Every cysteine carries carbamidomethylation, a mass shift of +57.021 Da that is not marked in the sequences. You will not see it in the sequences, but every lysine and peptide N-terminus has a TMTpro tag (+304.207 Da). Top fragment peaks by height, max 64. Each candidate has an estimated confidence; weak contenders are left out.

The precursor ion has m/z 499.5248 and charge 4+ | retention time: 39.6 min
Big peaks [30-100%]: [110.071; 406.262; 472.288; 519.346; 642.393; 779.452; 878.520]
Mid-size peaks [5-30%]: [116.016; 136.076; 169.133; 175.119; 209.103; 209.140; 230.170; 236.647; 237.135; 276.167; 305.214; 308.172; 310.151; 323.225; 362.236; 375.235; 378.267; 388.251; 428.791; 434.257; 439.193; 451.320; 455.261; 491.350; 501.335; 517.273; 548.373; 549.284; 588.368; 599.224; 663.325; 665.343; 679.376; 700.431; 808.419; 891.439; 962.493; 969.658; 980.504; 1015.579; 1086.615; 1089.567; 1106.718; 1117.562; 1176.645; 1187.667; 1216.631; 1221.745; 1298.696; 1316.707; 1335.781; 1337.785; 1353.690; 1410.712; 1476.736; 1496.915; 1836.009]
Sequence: TLCETAHVHGLPVTR (very high)
Modifications: only the fixed ones | Monoisotopic mass: 1994.0692 Da | Share of listed intensity explained: 75% | Protein: SIN3 transcription regulator family member B (Sin3b, A0ABK0LBX2) | Taxon: Rattus norvegicus | Measured neutral mass: 1994.070 Da | Order not fixed by the main ion series: none
Ion assignments:
ion	m/z
y_1+	175.119
y_2+	276.167
y_3+	375.235
y_4+	472.288
y_4++	236.647
y_6+	642.393
y_7+	779.452
y_8+	878.520
y_9+	1015.579
y_10+	1086.615
y_11+	1187.667
y_12+	1316.707
y_13+	1476.736
b_1+	406.262
b_2+	519.346
b_3+	679.376
b_4+	808.419
b_6+	980.504
b_7+	1117.562
b_8+	1216.631
b_9+	1353.690
b_10+	1410.712
y_4-NH3+	455.261
y_12-H2O+	1298.696
b_2-H2O+	501.335
b_6-H2O+	962.493
a_1+	378.267
a_2+	491.350
a_7+	1089.567
int AH	209.103
int HV-CO	209.140
int HV	237.135
int AHV	308.172
int TAH	310.151
int ETAH	439.193
Imm-H	110.071
whole tag	305.214

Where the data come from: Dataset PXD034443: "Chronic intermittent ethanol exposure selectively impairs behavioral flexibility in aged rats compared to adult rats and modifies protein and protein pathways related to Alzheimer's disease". Material from Rattus norvegicus was analysed. Sample details: material: hippocampus; time: aged (70 weeks old at start); tmt mix: ethanol gavage and water gavage rats; fraction: 1. The enzyme used for digestion was trypsin. MS/MS acquired on Q Exactive HF.